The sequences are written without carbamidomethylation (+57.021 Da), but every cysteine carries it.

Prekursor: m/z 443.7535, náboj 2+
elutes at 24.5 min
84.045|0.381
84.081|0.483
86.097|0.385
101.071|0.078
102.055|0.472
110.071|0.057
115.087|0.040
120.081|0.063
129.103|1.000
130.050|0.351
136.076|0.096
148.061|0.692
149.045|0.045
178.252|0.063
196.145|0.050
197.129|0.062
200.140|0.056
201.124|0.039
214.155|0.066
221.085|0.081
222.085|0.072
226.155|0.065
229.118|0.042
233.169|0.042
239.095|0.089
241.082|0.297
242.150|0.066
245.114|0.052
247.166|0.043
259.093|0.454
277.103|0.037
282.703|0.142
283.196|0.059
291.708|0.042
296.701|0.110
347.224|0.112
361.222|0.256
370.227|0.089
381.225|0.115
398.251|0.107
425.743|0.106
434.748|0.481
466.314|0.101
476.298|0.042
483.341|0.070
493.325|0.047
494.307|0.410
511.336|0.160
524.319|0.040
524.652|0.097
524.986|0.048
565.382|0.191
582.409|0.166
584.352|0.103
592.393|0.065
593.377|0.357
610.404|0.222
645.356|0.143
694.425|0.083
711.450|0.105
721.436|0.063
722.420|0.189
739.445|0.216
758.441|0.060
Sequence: QLRIVEE
Conf.: very strong, 99%
Formula: C38H67N11O13 | Calculated monoisotopic mass: 885.4920 Da | Explained intensity: 63% | Bond coverage: 6 of 6 | Source protein: Arginine and glutamate-rich protein 1 (ARGLU1, Q9NWB6) | Location: 223-229 | Taxon: Homo sapiens | Residues whose order the peaks leave open: none
Annotated peaks: 84.05 is immonium E-H2O, 86.10 is immonium L/I, 101.07 is a1, 102.06 is immonium E, 130.05 is y1-H2O, 148.06 is y1, 201.12 is int VE-CO, 214.16 is a2, 229.12 is int VE, 242.15 is b2, 247.17 is b4-H2O++, 259.09 is y2-H2O, 277.10 is y2, 296.70 is b5-H2O++, 361.22 is b6-H2O++, 370.23 is b6++, 381.23 is b3-NH3, 398.25 is b3, 434.75 is precursor-H2O++, 483.34 is a4, 493.33 is b4-H2O, 494.31 is b4-NH3, 511.34 is b4, 582.41 is a5, 592.39 is b5-H2O, 593.38 is b5-NH3, 610.40 is b5, 645.36 is y5, 711.45 is a6, 721.44 is b6-H2O, 722.42 is b6-NH3, 739.45 is b6, 758.44 is y6

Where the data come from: The sample was obtained from Homo sapiens. The protease used was Glu-C. Spectra from Orbitrap Fusion Lumos, fragmentation method HCD.